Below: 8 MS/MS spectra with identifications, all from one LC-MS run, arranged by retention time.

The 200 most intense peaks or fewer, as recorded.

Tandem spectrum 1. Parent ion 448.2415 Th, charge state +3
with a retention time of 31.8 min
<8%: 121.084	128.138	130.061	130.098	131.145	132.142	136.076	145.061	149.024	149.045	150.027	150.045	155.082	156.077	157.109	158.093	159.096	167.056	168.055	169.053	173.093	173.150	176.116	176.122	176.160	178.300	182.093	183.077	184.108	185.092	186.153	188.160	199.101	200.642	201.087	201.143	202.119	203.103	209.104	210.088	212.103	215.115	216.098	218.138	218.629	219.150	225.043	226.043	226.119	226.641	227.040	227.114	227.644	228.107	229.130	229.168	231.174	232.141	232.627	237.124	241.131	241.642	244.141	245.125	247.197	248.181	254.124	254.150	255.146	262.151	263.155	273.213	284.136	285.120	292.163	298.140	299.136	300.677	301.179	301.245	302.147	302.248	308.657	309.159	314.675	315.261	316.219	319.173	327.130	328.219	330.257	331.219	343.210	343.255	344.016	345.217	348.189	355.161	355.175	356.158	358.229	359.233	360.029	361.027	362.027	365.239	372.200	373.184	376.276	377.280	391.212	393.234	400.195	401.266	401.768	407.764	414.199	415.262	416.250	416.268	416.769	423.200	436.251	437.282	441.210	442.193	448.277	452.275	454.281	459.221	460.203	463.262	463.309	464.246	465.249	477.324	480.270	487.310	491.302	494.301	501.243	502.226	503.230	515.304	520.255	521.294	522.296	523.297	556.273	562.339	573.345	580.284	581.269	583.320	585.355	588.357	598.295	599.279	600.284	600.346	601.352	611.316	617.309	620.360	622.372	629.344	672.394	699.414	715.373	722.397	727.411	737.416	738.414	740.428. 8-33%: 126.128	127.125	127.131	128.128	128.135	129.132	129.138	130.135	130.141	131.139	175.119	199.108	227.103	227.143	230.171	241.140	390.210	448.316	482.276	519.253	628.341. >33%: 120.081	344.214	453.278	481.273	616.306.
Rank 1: (+229.16)-NHFVPEAGSR
Posterior probability: 0.99
Molecular formula: C56[13C]4H92N17[15N]O17 | Calculated monoisotopic mass: 1341.6992 Da | Precursor error: +2.6 ppm | Protein: Collagen alpha-3(VI) chain (Col6a3, E9PWQ3) | Location: 1726-1735
Assigned peaks: 120.081 imm(F); 121.084 imm(F) iso1; 126.128 reporter; 127.125 reporter; 127.131 reporter; 128.128 reporter; 128.135 reporter; 128.138 reporter; 129.132 reporter; 129.138 reporter; 130.135 reporter; 130.141 reporter; 131.139 reporter; 131.145 reporter; 132.142 reporter iso1; 145.061 int. GS; 157.109 y1-H2O; 158.093 y1-NH3; 159.096 y1-NH3 iso1; 173.093 int. EA-CO; 175.119 y1; 176.122 y1 iso1; 183.077 int. EA-H2O; 199.108 int. PE-CO; 201.087 int. EA; 216.098 int. AGS; 227.103 int. PE; 230.171 intact tag; 231.174 intact tag iso1; 232.627 b2-NH3^2; 241.140 b2^2; 241.642 b2^2 iso1; 244.141 y2-H2O; 245.125 y2-NH3; 262.151 y2; 263.155 y2 iso1; 298.140 int. PEA; 302.147 y3-NH3; 308.657 y6^2; 309.159 y6^2 iso1; 314.675 b3^2; 316.219 a1; 319.173 y3; 344.214 b1; 345.217 b1 iso1; 355.161 int. PEAG; 372.200 y4-H2O; 373.184 y4-NH3; 390.210 y4; 391.212 y4 iso1; 442.193 int. PEAGS; 453.278 a2; 454.281 a2 iso1; 463.262 b2-H2O; 464.246 b2-NH3; 465.249 b2-NH3 iso1; 481.273 b2; 482.276 b2 iso1; 501.243 y5-H2O; 502.226 y5-NH3; 503.230 y5-NH3 iso1; 519.253 y5; 520.255 y5 iso1; 598.295 y6-H2O; 599.279 y6-NH3; 600.284 y6-NH3 iso1; 600.346 a3; 601.352 a3 iso1; 611.316 b3-NH3; 616.306 y6; 617.309 y6 iso1; 628.341 b3; 629.344 b3 iso1; 699.414 a4; 715.373 y7; 727.411 b4

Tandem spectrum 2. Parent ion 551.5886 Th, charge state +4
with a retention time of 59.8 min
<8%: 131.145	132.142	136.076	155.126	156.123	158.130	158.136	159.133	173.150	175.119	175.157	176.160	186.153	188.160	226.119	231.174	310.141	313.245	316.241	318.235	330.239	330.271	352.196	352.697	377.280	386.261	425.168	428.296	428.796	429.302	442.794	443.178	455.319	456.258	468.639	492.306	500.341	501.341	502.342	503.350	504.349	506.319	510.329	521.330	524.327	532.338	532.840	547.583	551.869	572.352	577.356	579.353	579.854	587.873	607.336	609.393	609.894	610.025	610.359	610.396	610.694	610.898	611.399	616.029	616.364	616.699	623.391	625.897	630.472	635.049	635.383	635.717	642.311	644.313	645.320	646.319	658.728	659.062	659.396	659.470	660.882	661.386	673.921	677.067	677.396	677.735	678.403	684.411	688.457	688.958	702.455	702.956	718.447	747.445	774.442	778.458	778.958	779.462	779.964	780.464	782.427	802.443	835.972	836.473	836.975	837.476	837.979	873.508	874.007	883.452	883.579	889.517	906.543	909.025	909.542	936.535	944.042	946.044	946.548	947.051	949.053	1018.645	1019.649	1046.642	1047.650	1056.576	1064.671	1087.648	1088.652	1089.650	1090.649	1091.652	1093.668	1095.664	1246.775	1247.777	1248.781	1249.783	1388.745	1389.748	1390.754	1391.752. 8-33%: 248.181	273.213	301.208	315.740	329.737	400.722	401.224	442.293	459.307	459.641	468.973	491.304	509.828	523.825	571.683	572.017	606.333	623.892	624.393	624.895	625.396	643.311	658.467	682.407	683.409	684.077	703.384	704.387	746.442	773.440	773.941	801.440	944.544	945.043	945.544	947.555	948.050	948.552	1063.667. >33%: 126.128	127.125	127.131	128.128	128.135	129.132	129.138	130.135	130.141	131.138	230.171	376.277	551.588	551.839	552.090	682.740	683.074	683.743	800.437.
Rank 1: (+229.16)-AK(+229.16)PQYK(+229.16)PPDDK(+229.16)
Posterior probability: 0.99
Molecular formula: C90[13C]16H171N19[15N]4O26 | Calculated monoisotopic mass: 2202.3184 Da | Precursor error: +3.1 ppm | Protein: Microtubule-associated protein 6 (Map6, Q7TSJ2) | Location: 448-458
Assigned peaks: 126.128 reporter; 127.125 reporter; 127.131 reporter; 128.128 reporter; 128.135 reporter; 129.132 reporter; 129.138 reporter; 130.135 reporter; 130.141 reporter; 131.138 reporter; 131.145 reporter; 132.142 reporter iso1; 136.076 imm(Y); 230.171 intact tag; 231.174 intact tag iso1; 273.213 a1; 301.208 b1; 310.141 int. PPD; 329.737 b2^2; 330.239 b2^2 iso1; 352.196 y4^2; 352.697 y4^2 iso1; 376.277 y1; 377.280 y1 iso1; 400.722 y5^2; 401.224 y5^2 iso1; 425.168 int. PPDD; 442.293 b4^2; 442.794 b4^2 iso1; 468.639 b6^3; 468.973 b6^3 iso1; 491.304 y2; 492.306 y2 iso1; 523.825 b5^2; 524.327 b5^2 iso1; 551.588 prec^4; 551.839 prec^4 iso1; 552.090 prec^4 iso2; 571.683 b9^3; 572.017 b9^3 iso1; 572.352 b9^3 iso2; 579.353 y6^2; 579.854 y6^2 iso1; 606.333 y3; 607.336 y3 iso1; 610.025 b10^3; 610.359 b10^3 iso1; 610.694 b10^3 iso2; 630.472 a2; 635.049 y10^3; 658.467 b2; 660.882 y7^2; 661.386 y7^2 iso1; 702.455 b6^2; 702.956 b6^2 iso1; 703.384 y4; 704.387 y4 iso1; 746.442 int. K(+229.16)PQY; 747.445 int. K(+229.16)PQY iso1; 773.440 y9^2; 773.941 y9^2 iso1; 774.442 y9^2 iso2; 782.427 y5-H2O; 800.437 y5; 801.440 y5 iso1; 802.443 y5 iso2; 883.579 b4; 1018.645 a5; 1019.649 a5 iso1; 1046.642 b5; 1047.650 b5 iso1

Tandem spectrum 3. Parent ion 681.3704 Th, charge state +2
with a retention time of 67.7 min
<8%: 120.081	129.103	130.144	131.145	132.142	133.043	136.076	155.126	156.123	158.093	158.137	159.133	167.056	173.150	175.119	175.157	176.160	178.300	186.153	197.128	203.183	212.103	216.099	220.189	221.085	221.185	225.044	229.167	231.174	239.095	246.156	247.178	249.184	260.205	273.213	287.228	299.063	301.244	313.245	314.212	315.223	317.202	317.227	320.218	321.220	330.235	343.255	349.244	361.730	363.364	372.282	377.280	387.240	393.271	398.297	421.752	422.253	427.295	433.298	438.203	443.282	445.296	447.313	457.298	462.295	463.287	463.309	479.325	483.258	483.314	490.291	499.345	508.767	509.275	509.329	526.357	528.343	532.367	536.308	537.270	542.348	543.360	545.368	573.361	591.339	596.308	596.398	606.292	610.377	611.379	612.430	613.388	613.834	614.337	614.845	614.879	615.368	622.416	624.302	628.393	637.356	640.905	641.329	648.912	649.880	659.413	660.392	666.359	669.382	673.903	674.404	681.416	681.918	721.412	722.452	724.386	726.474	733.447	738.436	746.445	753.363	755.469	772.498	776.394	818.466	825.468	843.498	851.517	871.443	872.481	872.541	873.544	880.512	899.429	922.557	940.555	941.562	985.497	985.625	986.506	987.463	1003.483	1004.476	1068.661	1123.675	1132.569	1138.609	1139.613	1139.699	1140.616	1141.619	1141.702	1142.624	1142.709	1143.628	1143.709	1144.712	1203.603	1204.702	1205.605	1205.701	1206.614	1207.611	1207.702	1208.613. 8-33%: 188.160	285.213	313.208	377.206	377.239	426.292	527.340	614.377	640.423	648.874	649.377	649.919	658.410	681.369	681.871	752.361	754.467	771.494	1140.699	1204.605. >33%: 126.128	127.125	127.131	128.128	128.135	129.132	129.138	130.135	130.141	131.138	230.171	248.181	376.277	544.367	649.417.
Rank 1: (+229.16)-FC(+57.02)SQFSK(+229.16)
Posterior probability: 0.90
Molecular formula: C56[13C]8H98N12[15N]2O16S | Calculated monoisotopic mass: 1360.7215 Da | Precursor error: +3.5 ppm | Protein: Glutamate receptor 1 (Gria1, P23818) | Location: 74-80
Assigned peaks: 120.081 imm(F); 126.128 reporter; 127.125 reporter; 127.131 reporter; 128.128 reporter; 128.135 reporter; 129.132 reporter; 129.138 reporter; 130.135 reporter; 130.141 reporter; 130.144 reporter; 131.138 reporter; 131.145 reporter; 132.142 reporter iso1; 133.043 imm(C(cam)); 230.171 intact tag; 231.174 intact tag iso1; 349.244 a1; 376.277 y1; 377.239 b1; 377.280 y1 iso1; 445.296 y2-H2O; 463.309 y2; 509.275 a2; 537.270 b2; 596.308 a3; 606.292 b3-H2O; 610.377 y3; 611.379 y3 iso1; 624.302 b3; 681.369 prec^2; 681.871 prec^2 iso1; 721.412 y4-NH3; 738.436 y4; 752.361 b4; 753.363 b4 iso1; 825.468 y5; 899.429 b5; 985.497 y6; 986.506 y6 iso1
Another precursor seems to contribute: (+229.16)-M(+15.99)LTINPAK(+229.16) (2+, m/z 681.42): 447.313 y2; 490.291 b2; 544.367 y3; 591.339 b3; 658.410 y4; 771.494 y5; 818.466 b5; 872.541 y6; 985.625 y7

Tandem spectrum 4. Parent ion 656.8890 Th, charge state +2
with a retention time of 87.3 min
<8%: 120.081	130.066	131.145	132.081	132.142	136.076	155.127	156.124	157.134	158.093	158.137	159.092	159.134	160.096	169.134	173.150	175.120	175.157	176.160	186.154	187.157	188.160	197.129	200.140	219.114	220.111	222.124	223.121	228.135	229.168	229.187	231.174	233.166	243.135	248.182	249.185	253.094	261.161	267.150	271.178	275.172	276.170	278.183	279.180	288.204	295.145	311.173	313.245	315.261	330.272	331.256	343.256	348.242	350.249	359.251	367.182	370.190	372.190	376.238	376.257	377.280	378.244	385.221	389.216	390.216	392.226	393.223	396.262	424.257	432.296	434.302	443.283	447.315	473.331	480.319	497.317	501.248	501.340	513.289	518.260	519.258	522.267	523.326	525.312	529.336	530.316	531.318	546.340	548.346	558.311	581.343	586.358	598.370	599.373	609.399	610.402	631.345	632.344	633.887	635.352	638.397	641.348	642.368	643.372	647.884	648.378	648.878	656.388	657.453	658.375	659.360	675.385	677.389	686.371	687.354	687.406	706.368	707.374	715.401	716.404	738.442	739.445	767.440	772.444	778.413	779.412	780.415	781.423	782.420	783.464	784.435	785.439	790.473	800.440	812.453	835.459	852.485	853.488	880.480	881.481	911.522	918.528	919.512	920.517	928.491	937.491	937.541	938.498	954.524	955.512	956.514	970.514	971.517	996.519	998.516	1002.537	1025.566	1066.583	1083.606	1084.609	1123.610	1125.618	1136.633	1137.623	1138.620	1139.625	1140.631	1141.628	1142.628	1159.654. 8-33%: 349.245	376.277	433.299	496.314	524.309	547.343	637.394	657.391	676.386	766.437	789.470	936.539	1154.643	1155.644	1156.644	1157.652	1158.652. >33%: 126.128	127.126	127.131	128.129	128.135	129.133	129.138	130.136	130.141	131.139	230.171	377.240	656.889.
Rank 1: (+229.16)-FFLENGK(+229.16)
Posterior probability: 0.99
Molecular formula: C57[13C]8H99N11[15N]2O15 | Calculated monoisotopic mass: 1311.7593 Da | Precursor error: +3.2 ppm | Protein: Synaptic vesicle glycoprotein 2A (Sv2a, Q9JIS5) | Location: 360-366
Assigned peaks: 120.081 imm(F); 126.128 reporter; 127.126 reporter; 127.131 reporter; 128.129 reporter; 128.135 reporter; 129.133 reporter; 129.138 reporter; 130.136 reporter; 130.141 reporter; 131.139 reporter; 131.145 reporter; 132.142 reporter iso1; 230.171 intact tag; 231.174 intact tag iso1; 233.166 int. FL-CO; 243.135 int. LE; 261.161 int. FL; 349.245 a1; 350.249 a1 iso1; 359.251 y1-NH3; 376.277 y1; 377.240 b1; 377.280 y1 iso1; 378.244 b1 iso1; 433.299 y2; 434.302 y2 iso1; 496.314 a2; 497.317 a2 iso1; 524.309 b2; 525.312 b2 iso1; 529.336 y3-H2O; 530.316 y3-NH3; 531.318 y3-NH3 iso1; 547.343 y3; 548.346 y3 iso1; 609.399 a3; 610.402 a3 iso1; 637.394 b3; 638.397 b3 iso1; 647.884 prec-H2O^2; 648.378 prec-NH3^2; 648.878 prec-NH3^2 iso1; 656.889 prec^2; 657.391 prec^2 iso1; 658.375 y4-H2O; 659.360 y4-NH3; 676.386 y4; 677.389 y4 iso1; 738.442 a4; 739.445 a4 iso1; 766.437 b4; 767.440 b4 iso1; 772.444 y5-NH3; 789.470 y5; 790.473 y5 iso1; 852.485 a5; 853.488 a5 iso1; 880.480 b5; 881.481 b5 iso1; 918.528 y6-H2O; 919.512 y6-NH3; 920.517 y6-NH3 iso1; 936.539 y6; 937.541 y6 iso1

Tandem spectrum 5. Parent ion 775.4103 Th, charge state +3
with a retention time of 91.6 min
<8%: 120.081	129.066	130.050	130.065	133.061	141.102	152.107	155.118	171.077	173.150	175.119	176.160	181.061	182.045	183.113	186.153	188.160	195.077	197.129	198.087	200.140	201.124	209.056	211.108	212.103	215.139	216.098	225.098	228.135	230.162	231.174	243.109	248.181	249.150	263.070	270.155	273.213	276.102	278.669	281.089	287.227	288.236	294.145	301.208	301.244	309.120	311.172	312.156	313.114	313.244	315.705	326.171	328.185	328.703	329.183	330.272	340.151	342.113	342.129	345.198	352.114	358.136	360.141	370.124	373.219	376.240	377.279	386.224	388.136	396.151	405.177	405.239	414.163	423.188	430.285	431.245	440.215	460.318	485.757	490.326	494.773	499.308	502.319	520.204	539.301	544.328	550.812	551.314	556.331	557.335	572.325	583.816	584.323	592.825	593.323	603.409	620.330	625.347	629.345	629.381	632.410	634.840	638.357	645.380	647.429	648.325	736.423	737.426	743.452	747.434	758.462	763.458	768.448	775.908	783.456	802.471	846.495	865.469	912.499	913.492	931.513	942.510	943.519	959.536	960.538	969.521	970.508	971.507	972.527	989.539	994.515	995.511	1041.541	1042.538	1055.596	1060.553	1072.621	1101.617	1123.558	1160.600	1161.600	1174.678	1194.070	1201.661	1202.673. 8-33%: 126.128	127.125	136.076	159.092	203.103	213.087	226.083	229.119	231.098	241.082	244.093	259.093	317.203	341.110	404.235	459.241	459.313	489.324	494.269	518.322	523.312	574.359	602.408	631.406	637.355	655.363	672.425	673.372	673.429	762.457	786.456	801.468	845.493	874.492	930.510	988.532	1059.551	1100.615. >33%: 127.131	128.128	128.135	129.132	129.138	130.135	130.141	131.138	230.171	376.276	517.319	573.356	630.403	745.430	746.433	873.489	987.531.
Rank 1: (+229.16)-SSLLDQNLTEEEVNM(+15.99)K(+229.16)
Posterior probability: 0.99
Molecular formula: C92[13C]8H168N22[15N]2O36S | Calculated monoisotopic mass: 2323.1983 Da | Precursor error: +4.6 ppm | Protein: Dystonin (Dst, Q91ZU6) | Location: 591-606
Assigned peaks: 126.128 reporter; 127.125 reporter; 127.131 reporter; 128.128 reporter; 128.135 reporter; 129.132 reporter; 129.138 reporter; 130.135 reporter; 130.141 reporter; 131.138 reporter; 183.113 int. SL-H2O; 197.129 int. LT-H2O; 200.140 int. NL-CO; 201.124 int. SL; 203.103 int. TE-CO; 213.087 int. TE-H2O; 215.139 int. LT; 216.098 int. DQ-CO; 228.135 int. NL; 229.119 int. LD; 230.171 intact tag; 231.098 int. TE; 231.174 intact tag iso1; 241.082 int. EE-H2O; 243.109 int. QN; 244.093 int. DQ; 259.093 int. EE; 311.172 int. NLT-H2O; 317.203 b1; 329.183 int. NLT; 342.129 int. TEE-H2O; 358.136 int. DQN; 360.141 int. TEE; 370.124 int. EEE-H2O; 376.240 a2; 376.276 y1; 377.279 y1 iso1; 386.224 b2-H2O; 388.136 int. EEE; 404.235 b2; 405.239 b2 iso1; 459.313 y2-CH4SO; 460.318 y2-CH4SO iso1; 489.324 a3; 490.326 a3 iso1; 499.308 b3-H2O; 517.319 b3; 518.322 b3 iso1; 523.312 y2; 573.356 y3-CH4SO; 574.359 y3-CH4SO iso1; 602.408 a4; 603.409 a4 iso1; 620.330 y3-NH3; 630.403 b4; 631.406 b4 iso1; 632.410 b4 iso2; 637.355 y3; 638.357 y3 iso1; 672.425 y4-CH4SO; 673.429 y4-CH4SO iso1; 736.423 y4; 737.426 y4 iso1; 745.430 b5; 746.433 b5 iso1; 747.434 b5 iso2; 801.468 y5-CH4SO; 802.471 y5-CH4SO iso1; 845.493 a6; 846.495 a6 iso1; 865.469 y5; 873.489 b6; 874.492 b6 iso1; 930.510 y6-CH4SO; 931.513 y6-CH4SO iso1; 959.536 a7; 960.538 a7 iso1; 969.521 b7-H2O; 970.508 b7-NH3; 971.507 b7-NH3 iso1; 987.531 b7; 988.532 b7 iso1; 989.539 b7 iso2; 994.515 y6; 995.511 y15-H2O^2; 1059.551 y7-CH4SO; 1060.553 y7-CH4SO iso1; 1072.621 a8; 1100.615 b8; 1101.617 b8 iso1; 1123.558 y7; 1160.600 y8-CH4SO; 1161.600 y8-CH4SO iso1; 1201.661 b9; 1202.673 b9 iso1

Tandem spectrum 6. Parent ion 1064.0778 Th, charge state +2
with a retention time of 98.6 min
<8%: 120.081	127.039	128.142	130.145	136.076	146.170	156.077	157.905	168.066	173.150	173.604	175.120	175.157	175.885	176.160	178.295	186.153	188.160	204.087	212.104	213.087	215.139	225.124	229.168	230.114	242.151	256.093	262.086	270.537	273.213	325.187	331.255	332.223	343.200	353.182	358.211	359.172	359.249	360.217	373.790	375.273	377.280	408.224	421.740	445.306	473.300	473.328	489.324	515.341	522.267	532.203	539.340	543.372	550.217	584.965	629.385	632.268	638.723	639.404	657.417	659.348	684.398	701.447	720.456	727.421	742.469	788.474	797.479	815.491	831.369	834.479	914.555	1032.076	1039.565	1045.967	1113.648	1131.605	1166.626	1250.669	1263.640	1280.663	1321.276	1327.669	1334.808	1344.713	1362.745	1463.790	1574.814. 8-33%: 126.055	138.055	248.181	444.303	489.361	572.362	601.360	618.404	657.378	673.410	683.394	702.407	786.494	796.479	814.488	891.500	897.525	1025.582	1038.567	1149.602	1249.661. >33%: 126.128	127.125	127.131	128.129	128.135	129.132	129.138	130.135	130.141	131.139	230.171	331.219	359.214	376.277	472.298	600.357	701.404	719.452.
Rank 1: (+229.16)-EIQTIM(+15.99)QFGDTEIK(+229.16)
Posterior probability: 0.99
Molecular formula: C88[13C]8H157N19[15N]2O30S | Calculated monoisotopic mass: 2126.1335 Da | Precursor error: +3.5 ppm | Protein: Heat shock 70 kDa protein 12A (Hspa12a, Q8K0U4) | Location: 641-654
Assigned peaks: 120.081 imm(F); 126.128 reporter; 127.125 reporter; 127.131 reporter; 128.129 reporter; 128.135 reporter; 128.142 reporter; 129.132 reporter; 129.138 reporter; 130.135 reporter; 130.141 reporter; 130.145 reporter; 131.139 reporter; 212.104 int. QT-H2O; 215.139 int. TI; 230.114 int. QT; 230.171 intact tag; 242.151 int. IQ; 325.187 int. IQT-H2O; 331.219 a1; 332.223 a1 iso1; 343.200 int. IQT; 359.214 b1; 359.249 y1-NH3; 360.217 b1 iso1; 376.277 y1; 377.280 y1 iso1; 444.303 a2; 445.306 a2 iso1; 472.298 b2; 473.300 b2 iso1; 489.361 y2; 572.362 a3; 600.357 b3; 601.360 b3 iso1; 618.404 y3; 673.410 a4; 683.394 b4-H2O; 684.398 b4-H2O iso1; 701.404 b4; 701.447 y4-H2O; 702.407 b4 iso1; 719.452 y4; 720.456 y4 iso1; 786.494 a5; 796.479 b5-H2O; 797.479 b5-H2O iso1; 814.488 b5; 815.491 b5 iso1; 834.479 y5; 891.500 y6; 897.525 b6-CH4SO; 1025.582 b7-CH4SO; 1032.076 prec-CH4SO^2; 1038.567 y7; 1039.565 y7 iso1; 1149.602 y8-NH3; 1166.626 y8; 1249.661 y9-CH4SO; 1250.669 y9-CH4SO iso1; 1362.745 y10-CH4SO; 1463.790 y11-CH4SO

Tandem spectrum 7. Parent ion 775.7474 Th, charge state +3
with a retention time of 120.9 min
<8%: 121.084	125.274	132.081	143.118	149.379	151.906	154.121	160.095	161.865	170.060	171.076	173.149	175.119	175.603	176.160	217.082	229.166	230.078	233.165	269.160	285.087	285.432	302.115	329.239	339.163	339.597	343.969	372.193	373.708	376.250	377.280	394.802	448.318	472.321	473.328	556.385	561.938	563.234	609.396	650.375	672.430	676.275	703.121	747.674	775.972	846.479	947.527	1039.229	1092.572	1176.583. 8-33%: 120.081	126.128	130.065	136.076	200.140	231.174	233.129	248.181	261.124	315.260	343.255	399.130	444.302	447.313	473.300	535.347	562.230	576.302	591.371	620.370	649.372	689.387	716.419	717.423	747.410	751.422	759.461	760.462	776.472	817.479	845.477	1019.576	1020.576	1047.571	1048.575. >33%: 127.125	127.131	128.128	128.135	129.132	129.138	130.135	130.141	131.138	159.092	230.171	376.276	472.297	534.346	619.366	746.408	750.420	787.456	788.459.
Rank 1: (+229.16)-LEFPAPYWDNITDSAK(+229.16)
Posterior probability: 0.99
Molecular formula: C103[13C]8H163N21[15N]2O31 | Calculated monoisotopic mass: 2324.2094 Da | Precursor error: +4.7 ppm | Protein: Serine/threonine-protein kinase DCLK2 (Dclk2, Q6PGN3) | Location: 609-624
Assigned peaks: 120.081 imm(F); 126.128 reporter; 127.125 reporter; 127.131 reporter; 128.128 reporter; 128.135 reporter; 129.132 reporter; 129.138 reporter; 130.135 reporter; 130.141 reporter; 131.138 reporter; 136.076 imm(Y); 159.092 imm(W); 160.095 imm(W) iso1; 217.082 int. TD; 230.078 int. DN; 230.171 intact tag; 231.174 intact tag iso1; 233.129 int. PY-CO; 261.124 int. PY; 302.115 int. WD; 315.260 a1; 343.255 b1; 376.276 y1; 377.280 y1 iso1; 444.302 a2; 447.313 y2; 448.318 y2 iso1; 472.297 b2; 473.300 b2 iso1; 534.346 y3; 535.347 y3 iso1; 562.230 int. PYWD; 563.234 int. PYWD iso1; 591.371 a3; 619.366 b3; 620.370 b3 iso1; 649.372 y4; 650.375 y4 iso1; 676.275 int. PYWDN; 716.419 b4; 717.423 b4 iso1; 750.420 y5; 751.422 y5 iso1; 759.461 a5; 760.462 a5 iso1; 787.456 b5; 788.459 b5 iso1; 1019.576 a7; 1020.576 a7 iso1; 1047.571 b7; 1048.575 b7 iso1; 1092.572 y8

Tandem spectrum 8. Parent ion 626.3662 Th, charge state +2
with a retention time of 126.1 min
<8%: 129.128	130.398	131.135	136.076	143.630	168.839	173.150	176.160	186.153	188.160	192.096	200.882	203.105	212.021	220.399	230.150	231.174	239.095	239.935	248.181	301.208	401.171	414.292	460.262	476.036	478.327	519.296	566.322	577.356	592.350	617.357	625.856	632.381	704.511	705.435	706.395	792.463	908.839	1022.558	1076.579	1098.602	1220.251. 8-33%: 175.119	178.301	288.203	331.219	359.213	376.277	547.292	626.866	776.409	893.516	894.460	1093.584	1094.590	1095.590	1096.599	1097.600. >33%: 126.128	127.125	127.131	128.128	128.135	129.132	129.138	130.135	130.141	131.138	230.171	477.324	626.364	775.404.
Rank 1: (+229.16)-ETSLDTK(+229.16)
Posterior probability: 0.99
Molecular formula: C48[13C]8H96N10[15N]2O19 | Calculated monoisotopic mass: 1250.7124 Da | Precursor error: +4.4 ppm | Protein: Glial fibrillary acidic protein (Gfap, P03995) | Location: 388-394
Assigned peaks: 126.128 reporter; 127.125 reporter; 127.131 reporter; 128.128 reporter; 128.135 reporter; 129.128 reporter; 129.132 reporter; 129.138 reporter; 130.135 reporter; 130.141 reporter; 131.135 reporter; 131.138 reporter; 230.171 intact tag; 231.174 intact tag iso1; 331.219 a1; 359.213 b1; 376.277 y1; 460.262 b2; 477.324 y2; 478.327 y2 iso1; 519.296 a3; 547.292 b3; 592.350 y3; 617.357 prec-H2O^2; 626.364 prec^2; 626.866 prec^2 iso1; 705.435 y4; 775.404 b5; 776.409 b5 iso1; 792.463 y5; 893.516 y6

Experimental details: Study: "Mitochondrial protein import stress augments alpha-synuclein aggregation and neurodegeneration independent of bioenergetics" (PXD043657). The sample material stems from Mus musculus. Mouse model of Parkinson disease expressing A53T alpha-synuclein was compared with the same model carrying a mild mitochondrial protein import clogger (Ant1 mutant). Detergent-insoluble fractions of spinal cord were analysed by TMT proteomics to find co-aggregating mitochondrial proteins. Protease: trypsin. The measurements were made on Orbitrap Fusion Lumos.